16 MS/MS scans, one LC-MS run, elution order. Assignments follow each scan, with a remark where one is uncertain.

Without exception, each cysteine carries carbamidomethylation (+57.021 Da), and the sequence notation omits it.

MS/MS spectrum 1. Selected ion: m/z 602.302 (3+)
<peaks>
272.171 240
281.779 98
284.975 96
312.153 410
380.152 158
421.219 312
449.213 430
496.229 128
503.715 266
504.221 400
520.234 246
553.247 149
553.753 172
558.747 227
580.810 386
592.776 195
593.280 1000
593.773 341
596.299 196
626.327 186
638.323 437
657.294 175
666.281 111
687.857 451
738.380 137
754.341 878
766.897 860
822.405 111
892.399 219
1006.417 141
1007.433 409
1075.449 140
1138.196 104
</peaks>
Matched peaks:
272.171 y2
580.810 y11 2+
596.299 prec-H2O 3+
626.327 y6
638.323 y12 2+
687.857 y13 2+
738.380 y14 2+
766.897 y15 2+
822.405 y16-NH3 2+
Possible identities:
* GSQGTVN[+0.9840]SRPPPPGAEPR: strong
PTMs: deamidation on N7 | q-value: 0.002 | Protein's organism: Myxococcus xanthus | Measured neutral mass: 1803.884 Da

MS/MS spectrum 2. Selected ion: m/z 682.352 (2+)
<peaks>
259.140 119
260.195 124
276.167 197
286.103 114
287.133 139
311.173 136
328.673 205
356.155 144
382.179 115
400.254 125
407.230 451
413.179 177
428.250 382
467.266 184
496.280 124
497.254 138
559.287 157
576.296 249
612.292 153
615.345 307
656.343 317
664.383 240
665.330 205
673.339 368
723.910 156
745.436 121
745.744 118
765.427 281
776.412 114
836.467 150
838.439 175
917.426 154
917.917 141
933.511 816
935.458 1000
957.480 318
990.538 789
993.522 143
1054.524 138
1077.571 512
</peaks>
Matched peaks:
259.140 a4
287.133 b4
356.155 b5-H2O
407.230 y4
413.179 b6-H2O
467.266 y9 2+
576.296 b13 2+
664.383 y6
673.339 prec-H2O 2+
765.427 y7
836.467 y8
933.511 y9
957.480 b11
990.538 y10
1054.524 b12
1077.571 y11
Possible identities:
* TGGASGPATTRPPPP: very strong
PTMs: none | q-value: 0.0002 | Protein's organism: Myxococcus xanthus | Measured neutral mass: 1362.689 Da

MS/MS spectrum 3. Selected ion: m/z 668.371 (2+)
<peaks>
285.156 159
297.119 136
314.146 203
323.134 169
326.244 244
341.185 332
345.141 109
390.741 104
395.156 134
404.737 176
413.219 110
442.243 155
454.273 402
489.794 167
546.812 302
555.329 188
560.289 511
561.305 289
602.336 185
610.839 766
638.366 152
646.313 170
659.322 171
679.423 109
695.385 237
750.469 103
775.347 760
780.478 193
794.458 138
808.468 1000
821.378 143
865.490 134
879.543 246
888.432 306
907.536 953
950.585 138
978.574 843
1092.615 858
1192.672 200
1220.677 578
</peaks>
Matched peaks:
285.156 int. VAN
314.146 int. ANQ
404.737 b8 2+
442.243 b4
454.273 b9 2+
489.794 b10 2+
546.812 b11 2+
602.336 b12-NH3 2+
610.839 b12 2+
638.366 b6
695.385 b7
780.478 a8
808.468 b8
879.543 a9
907.536 b9
950.585 a10
978.574 b10
1092.615 b11
1220.677 b12
Possible identities:
* IDGRPVGIVANQP: very strong
PTMs: none | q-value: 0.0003 | Protein's organism: Myxococcus xanthus | Measured neutral mass: 1334.727 Da

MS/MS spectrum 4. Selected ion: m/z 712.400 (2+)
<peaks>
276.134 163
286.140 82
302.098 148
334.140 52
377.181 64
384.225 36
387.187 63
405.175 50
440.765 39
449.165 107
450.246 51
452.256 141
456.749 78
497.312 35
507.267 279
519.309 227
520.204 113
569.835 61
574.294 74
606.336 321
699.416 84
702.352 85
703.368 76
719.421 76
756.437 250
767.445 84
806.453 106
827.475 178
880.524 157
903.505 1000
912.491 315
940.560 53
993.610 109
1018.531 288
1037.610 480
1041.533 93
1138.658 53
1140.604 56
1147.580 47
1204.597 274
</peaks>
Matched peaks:
286.140 b3
387.187 b4
519.309 y11 2+
569.835 y12 2+
699.416 y7
756.437 y8
827.475 y9
940.560 y10
1037.610 y11
1138.658 y12
Possible identities:
* GVETPLAGPLSVGAR: strong
PTMs: none | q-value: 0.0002 | Protein's organism: Myxococcus xanthus | Measured neutral mass: 1422.785 Da

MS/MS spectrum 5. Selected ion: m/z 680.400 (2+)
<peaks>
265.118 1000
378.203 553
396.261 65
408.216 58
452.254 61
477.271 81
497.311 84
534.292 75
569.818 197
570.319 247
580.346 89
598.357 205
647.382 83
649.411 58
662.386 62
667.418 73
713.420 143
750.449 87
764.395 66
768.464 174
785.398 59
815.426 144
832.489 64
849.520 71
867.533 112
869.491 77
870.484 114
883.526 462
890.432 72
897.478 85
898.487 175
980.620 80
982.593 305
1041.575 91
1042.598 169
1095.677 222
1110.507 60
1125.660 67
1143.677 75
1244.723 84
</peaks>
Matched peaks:
265.118 b2
378.203 b3
396.261 int. IKGP
477.271 b4
534.292 b5
647.382 b6
713.420 y7
832.489 b8
883.526 y9
982.593 y10
1095.677 y11
1125.660 b11-H2O
1143.677 b11
1244.723 b12
Possible identities:
* TYLVGIKGPLTTP: very strong
PTMs: none | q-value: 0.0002 | Protein's organism: Myxococcus xanthus | Measured neutral mass: 1358.785 Da

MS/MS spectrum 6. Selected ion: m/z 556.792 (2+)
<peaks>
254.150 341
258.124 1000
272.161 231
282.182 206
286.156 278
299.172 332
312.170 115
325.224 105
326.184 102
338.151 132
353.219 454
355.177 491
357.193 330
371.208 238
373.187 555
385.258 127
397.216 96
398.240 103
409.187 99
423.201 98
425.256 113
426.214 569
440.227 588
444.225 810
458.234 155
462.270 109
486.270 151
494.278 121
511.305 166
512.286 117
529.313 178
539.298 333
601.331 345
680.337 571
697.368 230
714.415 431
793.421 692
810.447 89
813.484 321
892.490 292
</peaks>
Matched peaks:
397.216 b8 2+
680.337 b7
793.421 b8
892.490 b9
Possible identities:
* HGTVGIDLVAM: weak
Measured neutral mass: 1111.569 Da

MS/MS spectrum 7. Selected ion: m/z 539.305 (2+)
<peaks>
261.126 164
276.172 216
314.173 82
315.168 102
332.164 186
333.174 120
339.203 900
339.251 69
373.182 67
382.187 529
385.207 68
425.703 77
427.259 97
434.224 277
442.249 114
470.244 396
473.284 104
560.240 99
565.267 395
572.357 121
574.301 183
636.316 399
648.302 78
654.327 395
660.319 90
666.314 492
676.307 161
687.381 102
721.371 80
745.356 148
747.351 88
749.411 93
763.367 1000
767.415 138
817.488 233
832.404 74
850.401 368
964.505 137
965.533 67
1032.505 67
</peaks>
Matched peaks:
261.126 b2
332.164 b3
574.301 b5
687.381 b6
817.488 y7
964.505 y8
Possible identities:
* IM[+15.9949]ALELFKP: moderate
Measured neutral mass: 1076.595 Da

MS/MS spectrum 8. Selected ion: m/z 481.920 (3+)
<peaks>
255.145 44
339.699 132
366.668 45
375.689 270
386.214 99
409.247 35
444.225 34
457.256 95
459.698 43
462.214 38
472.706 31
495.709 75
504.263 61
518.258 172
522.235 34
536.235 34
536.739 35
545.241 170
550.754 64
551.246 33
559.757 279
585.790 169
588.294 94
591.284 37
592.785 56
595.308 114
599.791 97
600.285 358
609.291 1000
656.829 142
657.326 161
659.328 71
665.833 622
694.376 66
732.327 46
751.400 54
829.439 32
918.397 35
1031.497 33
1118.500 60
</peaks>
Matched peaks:
409.247 y3
444.225 y12 3+
459.698 y8 2+
550.754 y10-H2O 2+
551.246 y10-NH3 2+
559.757 y10 2+
595.308 y5
600.285 y11-H2O 2+
609.291 y11 2+
656.829 y12-H2O 2+
657.326 y12-NH3 2+
665.833 y12 2+
694.376 y6
918.397 y8
1031.497 y9
1118.500 y10
Possible identities:
* LLVSIADVGEYVK with a potassium ion in place of a proton (+37.956 Da) (unlocalised): strong
Protein's organism: Myxococcus xanthus | Measured neutral mass: 1442.738 Da

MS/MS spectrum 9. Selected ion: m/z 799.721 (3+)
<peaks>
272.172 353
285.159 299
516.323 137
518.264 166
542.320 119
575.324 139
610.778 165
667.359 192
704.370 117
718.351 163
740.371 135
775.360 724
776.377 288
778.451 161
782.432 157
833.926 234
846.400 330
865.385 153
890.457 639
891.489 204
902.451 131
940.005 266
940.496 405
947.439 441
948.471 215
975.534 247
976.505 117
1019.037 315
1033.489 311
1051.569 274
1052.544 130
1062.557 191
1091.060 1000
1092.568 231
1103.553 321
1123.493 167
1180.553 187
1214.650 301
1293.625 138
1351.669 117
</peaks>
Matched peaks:
272.172 y2
718.351 y6
775.360 y7
776.377 y15 2+
846.400 y8
947.439 y9
1033.489 b9
1103.553 y11
1180.553 b10
1293.625 b11
Possible identities:
* DIEKLDMGMFLGVTAGSTEEPR isolated at M+1: strong
PTMs: none | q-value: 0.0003 | Protein's organism: Myxococcus xanthus | Measured neutral mass: 2396.141 Da (M+1 peak)

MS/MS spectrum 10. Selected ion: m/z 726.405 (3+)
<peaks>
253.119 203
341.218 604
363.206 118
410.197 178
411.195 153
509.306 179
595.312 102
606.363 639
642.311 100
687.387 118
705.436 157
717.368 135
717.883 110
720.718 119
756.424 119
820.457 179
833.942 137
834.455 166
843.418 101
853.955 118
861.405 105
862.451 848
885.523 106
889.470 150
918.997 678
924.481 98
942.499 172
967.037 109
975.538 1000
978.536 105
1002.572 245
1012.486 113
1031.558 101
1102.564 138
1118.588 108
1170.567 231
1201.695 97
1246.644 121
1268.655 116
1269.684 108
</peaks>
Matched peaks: none made
Possible identities: not identified
Measured neutral mass: 2176.193 Da

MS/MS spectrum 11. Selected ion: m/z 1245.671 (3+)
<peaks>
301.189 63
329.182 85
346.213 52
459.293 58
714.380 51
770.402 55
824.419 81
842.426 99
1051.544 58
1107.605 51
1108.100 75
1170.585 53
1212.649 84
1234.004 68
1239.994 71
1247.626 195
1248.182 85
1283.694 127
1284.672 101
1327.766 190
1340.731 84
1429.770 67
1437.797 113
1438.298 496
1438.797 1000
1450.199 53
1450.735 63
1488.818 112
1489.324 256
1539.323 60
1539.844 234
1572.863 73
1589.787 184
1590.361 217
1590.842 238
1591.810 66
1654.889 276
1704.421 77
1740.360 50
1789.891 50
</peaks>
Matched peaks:
301.189 a4
329.182 b4
842.426 b9-H2O
1170.585 y10
1212.649 y23 2+
1239.994 prec-NH3 3+
1248.182 y24 2+
1283.694 y25 2+
1429.770 y28-NH3 2+
1437.797 b16-H2O
1438.298 y28 2+
1438.797 y28 2+ isotope
1450.735 y13-NH3
1488.818 y29 2+
1489.324 y29 2+ isotope
1539.323 y30 2+
Possible identities:
* GTGLVETTTPVLAAGSTAQLGTLQLALHEEGLSQ[+0.9840]TLR: weak
Measured neutral mass: 3733.991 Da

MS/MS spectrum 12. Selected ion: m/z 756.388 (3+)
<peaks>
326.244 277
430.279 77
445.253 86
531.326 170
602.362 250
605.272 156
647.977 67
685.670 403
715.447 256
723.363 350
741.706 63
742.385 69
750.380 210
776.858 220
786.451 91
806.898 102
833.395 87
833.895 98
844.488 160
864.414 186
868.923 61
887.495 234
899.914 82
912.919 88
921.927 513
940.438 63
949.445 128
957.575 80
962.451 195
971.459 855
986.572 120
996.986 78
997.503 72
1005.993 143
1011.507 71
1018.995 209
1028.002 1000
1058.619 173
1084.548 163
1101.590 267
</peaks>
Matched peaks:
326.244 b3
430.279 y4
531.326 y5
602.362 y6
647.977 y19 3+
685.670 y20 3+
715.447 y7
723.363 y21 3+
750.380 prec-H2O 3+
806.898 y16 2+
844.488 y8
864.414 y17 2+
912.919 y18-H2O 2+
921.927 y18 2+
957.575 y9
962.451 y19-H2O 2+
971.459 y19 2+
1018.995 y20-H2O 2+
1028.002 y20 2+
1058.619 y10
1084.548 y21 2+
Possible identities:
* VLIVDDVASSGDTLELATALAR with a potassium ion in place of a proton (+37.956 Da); the site is not settled: strong
Protein's organism: Myxococcus xanthus | Measured neutral mass: 2266.142 Da

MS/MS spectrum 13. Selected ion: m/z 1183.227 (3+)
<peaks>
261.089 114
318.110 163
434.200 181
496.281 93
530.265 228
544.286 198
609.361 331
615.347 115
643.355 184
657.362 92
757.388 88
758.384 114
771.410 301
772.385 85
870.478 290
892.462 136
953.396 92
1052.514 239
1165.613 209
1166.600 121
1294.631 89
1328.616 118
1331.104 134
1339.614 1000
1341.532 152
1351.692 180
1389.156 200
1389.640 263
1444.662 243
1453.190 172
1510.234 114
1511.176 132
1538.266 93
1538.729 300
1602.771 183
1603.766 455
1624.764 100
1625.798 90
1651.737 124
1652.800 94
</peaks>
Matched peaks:
434.200 y4
530.265 b5
643.355 b6
771.410 b7
870.478 b8
1052.514 y9
1165.613 y10
1294.631 y11
1331.104 y25-NH3 2+
1339.614 y25 2+
1351.692 y12
1389.156 y26 2+
1444.662 y27-NH3 2+
1453.190 y27 2+
1602.771 y30 2+
Possible identities:
* LVMEGIQVPAGEVYDATEASNGELGWYLVSDGR with a sodium ion in place of a proton (+21.982 Da); the site is not settled: weak
Measured neutral mass: 3546.659 Da

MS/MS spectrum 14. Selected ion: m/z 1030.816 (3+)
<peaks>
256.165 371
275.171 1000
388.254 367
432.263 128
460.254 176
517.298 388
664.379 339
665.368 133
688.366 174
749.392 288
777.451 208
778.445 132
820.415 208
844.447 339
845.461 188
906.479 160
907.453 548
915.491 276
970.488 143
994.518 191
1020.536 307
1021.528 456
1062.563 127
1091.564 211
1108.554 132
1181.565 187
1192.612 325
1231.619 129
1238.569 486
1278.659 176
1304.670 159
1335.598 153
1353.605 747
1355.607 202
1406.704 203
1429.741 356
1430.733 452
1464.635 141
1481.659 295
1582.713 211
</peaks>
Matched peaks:
256.165 b3
275.171 y3
388.254 y4
432.263 a5
460.254 b5
517.298 y5
664.379 y6
688.366 b7
777.451 y7
844.447 b9
906.479 y8
915.491 b10
1021.528 y9
1062.563 b11
1181.565 y10
1238.569 y11
1335.598 y12-H2O
1353.605 y12
1464.635 y13-NH3
1481.659 y13
1582.713 y14
Possible identities:
* AALFGLDGVAFTETNTQDGCDELFEIGAK isolated at M+1: moderate
* AALFGLDGVAFTETN[+0.9840]TQDGCDELFEIGAK: very weak
Deamidation and a 13C precursor both add about 1 Da.
Protein's organism: Myxococcus xanthus | Measured neutral mass: 3089.426 Da (M+1 peak)

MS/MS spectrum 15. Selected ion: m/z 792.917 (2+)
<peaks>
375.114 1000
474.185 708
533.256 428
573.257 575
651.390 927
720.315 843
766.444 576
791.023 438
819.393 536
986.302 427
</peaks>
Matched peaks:
375.114 b4
474.185 b5
573.257 b6
720.315 b7
766.444 y9
819.393 b8
Possible identities:
* DSGDVVFVPALAGLGAP: strong
PTMs: none | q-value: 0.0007 | Protein's organism: Myxococcus xanthus | Measured neutral mass: 1583.819 Da

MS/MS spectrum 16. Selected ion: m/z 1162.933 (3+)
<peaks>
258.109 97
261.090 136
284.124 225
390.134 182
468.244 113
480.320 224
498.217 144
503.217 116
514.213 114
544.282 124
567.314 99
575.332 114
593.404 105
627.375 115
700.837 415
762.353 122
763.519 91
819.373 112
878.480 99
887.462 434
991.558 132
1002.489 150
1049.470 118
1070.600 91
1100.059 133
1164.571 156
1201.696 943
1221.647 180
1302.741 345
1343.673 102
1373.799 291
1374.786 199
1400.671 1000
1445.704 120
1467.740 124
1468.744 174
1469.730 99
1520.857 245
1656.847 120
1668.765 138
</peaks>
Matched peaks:
261.090 b2
390.134 b3
503.217 b4
575.332 int. PIINH
627.375 y6
878.480 y8
991.558 y9
1049.470 b10-H2O
1201.696 y11
1302.741 y12
1373.799 y13
1520.857 y14
Possible identities:
* MEELTGGTFTISSLGQSGGLFATPIINHPEVGIL: strong
PTMs: none | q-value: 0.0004 | Protein's organism: Myxococcus xanthus | Measured neutral mass: 3485.777 Da

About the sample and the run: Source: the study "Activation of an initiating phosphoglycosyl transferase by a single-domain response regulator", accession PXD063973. The biological material was derived from Myxococcus xanthus DK 1622. Experimental condition: strain: DK1622 background; material: cells. The digesting enzyme was trypsin. Spectra were recorded on Orbitrap Exploris 480 using HCD fragmentation.